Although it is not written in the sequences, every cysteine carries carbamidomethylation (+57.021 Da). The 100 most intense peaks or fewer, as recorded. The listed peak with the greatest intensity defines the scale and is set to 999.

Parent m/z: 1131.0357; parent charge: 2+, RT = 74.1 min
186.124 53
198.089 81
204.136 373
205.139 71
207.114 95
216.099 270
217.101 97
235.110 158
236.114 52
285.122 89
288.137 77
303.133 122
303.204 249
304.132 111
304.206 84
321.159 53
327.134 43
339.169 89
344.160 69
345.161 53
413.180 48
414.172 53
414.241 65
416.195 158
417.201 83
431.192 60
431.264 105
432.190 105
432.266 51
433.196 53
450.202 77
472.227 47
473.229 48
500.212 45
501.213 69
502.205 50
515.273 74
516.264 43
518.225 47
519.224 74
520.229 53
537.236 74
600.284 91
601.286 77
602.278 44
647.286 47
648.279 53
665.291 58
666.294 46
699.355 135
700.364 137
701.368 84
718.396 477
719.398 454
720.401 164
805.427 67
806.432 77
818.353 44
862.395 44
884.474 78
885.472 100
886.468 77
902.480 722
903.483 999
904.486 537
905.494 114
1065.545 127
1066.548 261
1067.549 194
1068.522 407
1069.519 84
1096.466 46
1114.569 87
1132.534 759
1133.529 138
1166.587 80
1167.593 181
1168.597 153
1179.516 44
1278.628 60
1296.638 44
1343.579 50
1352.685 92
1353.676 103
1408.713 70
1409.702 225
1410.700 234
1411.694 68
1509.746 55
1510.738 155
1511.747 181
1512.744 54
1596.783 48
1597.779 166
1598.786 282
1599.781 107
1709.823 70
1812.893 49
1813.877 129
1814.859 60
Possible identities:
  FSSQSQSTGGQTYPSPW(+3.99)QVGK 0.90
Modifications: oxidation to kynurenine on W17
Elemental formula: C98H145N27O35
Mass error: +7.6 ppm
Intensity explained: 37%
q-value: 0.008
Fragment annotation:
m/z 902.480: y8
m/z 718.396: y6
m/z 204.136: y2
m/z 216.099: TGG internal
m/z 303.204: y3
m/z 416.195: PW(+3.99)Q internal
m/z 235.110: b2
m/z 699.355: PSPW(+3.99)QV internal
m/z 1065.545: y9
m/z 303.133: SSQ internal
m/z 304.132: b3-H2O
m/z 432.190: b4-H2O
m/z 431.264: y4
m/z 217.101: TGG internal iso1
m/z 207.114: a2
m/z 600.284: PSPW(+3.99)Q internal
m/z 285.122: SSQ-H2O internal
m/z 304.206: y3 iso1
m/z 417.201: PW(+3.99)Q internal iso1
m/z 198.089: TGG-H2O internal
m/z 1166.587: y10
m/z 884.474: y8-H2O
m/z 450.202: b4
m/z 519.224: b5-H2O
m/z 537.236: b5
m/z 205.139: y2 iso1
m/z 344.160: QSQ internal
m/z 805.427: y7
m/z 414.241: y4-NH3
m/z 431.192: SQSQ internal
m/z 665.291: b6
m/z 1509.746: y14
m/z 433.196: b4-H2O iso1
m/z 186.124: y2-H2O
m/z 520.229: b5-H2O iso1
m/z 236.114: b2 iso1
m/z 432.266: y4 iso1
m/z 1596.783: y15
m/z 647.286: b6-H2O
m/z 666.294: b6 iso1

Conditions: The biological source of the sample is Bombyx mori. Conditions of this sample: material: whole animal; time: egg, freshly laid (white); stage: egg. The digesting enzyme was trypsin. Which instrument and fragmentation? Orbitrap Exploris 480 and HCD.